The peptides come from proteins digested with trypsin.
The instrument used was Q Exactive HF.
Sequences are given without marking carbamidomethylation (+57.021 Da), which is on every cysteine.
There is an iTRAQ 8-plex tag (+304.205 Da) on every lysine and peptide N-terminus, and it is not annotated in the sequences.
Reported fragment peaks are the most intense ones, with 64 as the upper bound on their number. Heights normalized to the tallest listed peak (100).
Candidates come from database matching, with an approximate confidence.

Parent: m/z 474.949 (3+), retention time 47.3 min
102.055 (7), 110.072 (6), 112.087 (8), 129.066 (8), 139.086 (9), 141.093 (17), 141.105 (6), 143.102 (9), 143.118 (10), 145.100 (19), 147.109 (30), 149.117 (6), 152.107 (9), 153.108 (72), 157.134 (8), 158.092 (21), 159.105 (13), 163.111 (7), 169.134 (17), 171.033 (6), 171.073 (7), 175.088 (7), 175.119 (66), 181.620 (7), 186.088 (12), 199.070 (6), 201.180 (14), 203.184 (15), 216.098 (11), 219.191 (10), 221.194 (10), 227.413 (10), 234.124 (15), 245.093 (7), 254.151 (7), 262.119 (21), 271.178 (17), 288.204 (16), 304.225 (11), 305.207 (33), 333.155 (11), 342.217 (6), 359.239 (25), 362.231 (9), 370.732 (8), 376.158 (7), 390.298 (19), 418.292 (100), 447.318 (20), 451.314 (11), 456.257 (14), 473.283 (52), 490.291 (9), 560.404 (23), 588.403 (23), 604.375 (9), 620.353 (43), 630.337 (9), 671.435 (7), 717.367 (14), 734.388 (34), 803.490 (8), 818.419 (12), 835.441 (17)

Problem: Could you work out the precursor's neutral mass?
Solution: 1421.825 Da, from (m/z − 1.00728) × 3.

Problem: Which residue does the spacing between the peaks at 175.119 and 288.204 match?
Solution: gap=113.085; residue=leucine or isoleucine (L/I); residue mass=113.084

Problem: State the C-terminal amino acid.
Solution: R, arginine.

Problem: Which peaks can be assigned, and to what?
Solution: 175.119 y1+ +R | 288.204 y2+ +I | 359.239 y3+ +A | 473.283 y4+ +N | 620.353 y5+ +F | 734.388 y6+ +N | 835.441 y7+ +T | 418.292 b1+ +L | 588.403 b3+ +GL | 803.490 b5+ +TN | 158.092 y1-NH3+ | 271.178 y2-NH3+ | 342.217 y3-NH3+ | 456.257 y4-NH3+ | 717.367 y6-NH3+ | 818.419 y7-NH3+ | 671.435 b4-H2O+ | 390.298 a1+ | 447.318 a2+ | 560.404 a3+ | 186.088 internal NA | 216.098 internal TN | 234.124 internal NF-CO | 262.119 internal NF | 333.155 internal FNA | 376.158 internal NFN | 112.087 Imm-R-NH3

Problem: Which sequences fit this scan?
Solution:
- LGLTNFNAIR	high, 99%

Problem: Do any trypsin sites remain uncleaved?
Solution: Zero.